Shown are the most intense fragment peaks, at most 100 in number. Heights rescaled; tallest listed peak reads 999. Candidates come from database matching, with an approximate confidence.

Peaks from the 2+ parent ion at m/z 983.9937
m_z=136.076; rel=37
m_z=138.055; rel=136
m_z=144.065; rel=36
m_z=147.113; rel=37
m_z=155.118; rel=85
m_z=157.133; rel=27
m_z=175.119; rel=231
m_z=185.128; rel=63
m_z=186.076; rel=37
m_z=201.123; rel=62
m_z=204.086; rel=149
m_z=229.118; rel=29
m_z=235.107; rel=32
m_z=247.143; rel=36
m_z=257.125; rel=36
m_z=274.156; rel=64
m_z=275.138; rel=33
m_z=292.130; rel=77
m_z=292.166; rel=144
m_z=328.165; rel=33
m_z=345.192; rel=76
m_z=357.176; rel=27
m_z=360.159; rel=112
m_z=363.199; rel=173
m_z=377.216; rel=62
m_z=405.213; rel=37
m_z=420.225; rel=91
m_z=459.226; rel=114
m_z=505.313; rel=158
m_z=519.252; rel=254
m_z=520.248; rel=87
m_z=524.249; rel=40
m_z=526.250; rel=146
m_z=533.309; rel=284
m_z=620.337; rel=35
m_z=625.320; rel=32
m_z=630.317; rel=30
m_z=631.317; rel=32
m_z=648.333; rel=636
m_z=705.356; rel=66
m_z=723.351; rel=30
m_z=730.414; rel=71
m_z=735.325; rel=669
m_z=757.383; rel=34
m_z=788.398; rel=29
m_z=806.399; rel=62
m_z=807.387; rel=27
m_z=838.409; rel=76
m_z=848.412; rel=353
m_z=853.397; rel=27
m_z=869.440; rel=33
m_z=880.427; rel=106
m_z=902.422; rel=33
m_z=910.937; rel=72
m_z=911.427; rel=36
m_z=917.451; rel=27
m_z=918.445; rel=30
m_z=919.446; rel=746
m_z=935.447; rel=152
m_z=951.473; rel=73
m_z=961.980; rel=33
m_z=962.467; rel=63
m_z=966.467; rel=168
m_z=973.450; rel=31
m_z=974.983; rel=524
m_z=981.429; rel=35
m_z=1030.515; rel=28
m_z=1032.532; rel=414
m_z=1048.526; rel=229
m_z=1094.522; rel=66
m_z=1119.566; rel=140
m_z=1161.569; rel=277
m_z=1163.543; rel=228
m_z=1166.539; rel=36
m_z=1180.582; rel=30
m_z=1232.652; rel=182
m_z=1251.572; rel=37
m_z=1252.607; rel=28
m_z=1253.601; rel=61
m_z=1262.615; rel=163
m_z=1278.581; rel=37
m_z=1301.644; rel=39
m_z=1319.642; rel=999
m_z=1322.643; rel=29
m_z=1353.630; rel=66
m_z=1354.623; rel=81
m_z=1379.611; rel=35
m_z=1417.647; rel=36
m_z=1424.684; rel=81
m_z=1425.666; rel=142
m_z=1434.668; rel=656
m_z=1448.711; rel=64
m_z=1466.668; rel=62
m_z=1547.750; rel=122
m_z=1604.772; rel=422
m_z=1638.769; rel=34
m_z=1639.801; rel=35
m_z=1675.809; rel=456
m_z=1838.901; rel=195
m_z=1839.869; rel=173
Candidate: KYAGLDGTEIAISESQER - 65%; or KYAGLDGTELAISESQER - 35%
These differ only by I and L, which have the same mass.
Identified fragments, assuming the first:
ion	m/z
y1	175.119
y4	519.252
y6	735.325
y7	848.412
y8	919.446
y9	1032.532
y10	1161.569
y11	1262.615
y12	1319.642
y13	1434.668
y14	1547.750
y15	1604.772
y16	1675.809
y16++	838.409
b2	292.166
b3	363.199
b4	420.225
b5	533.309
b6	648.333
b7	705.356
b8	806.399
b9	935.447
b10	1048.526
b11	1119.566
b12	1232.652
b14	1448.711
y8-NH3	902.422
y12-H2O	1301.644
y13-NH3	1417.647
y17-H2O++	910.937
y17-NH3++	911.427
b2-H2O	274.156
b2-NH3	275.138
b3-H2O	345.192
b6-H2O	630.317
b8-H2O	788.398
b9-H2O++	459.226
b10-H2O	1030.515
a5	505.313
a6	620.337
precursor-H2O++	974.983
int(IA-CO)	157.133
int(IA)	185.128
int(IS)	201.123
int(LD)	229.118
int(YA)	235.107
int(YAG)	292.130
int(AGLD)	357.176
int(YAGL)	405.213
imm Y	136.076

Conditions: Digestion protease: trypsin.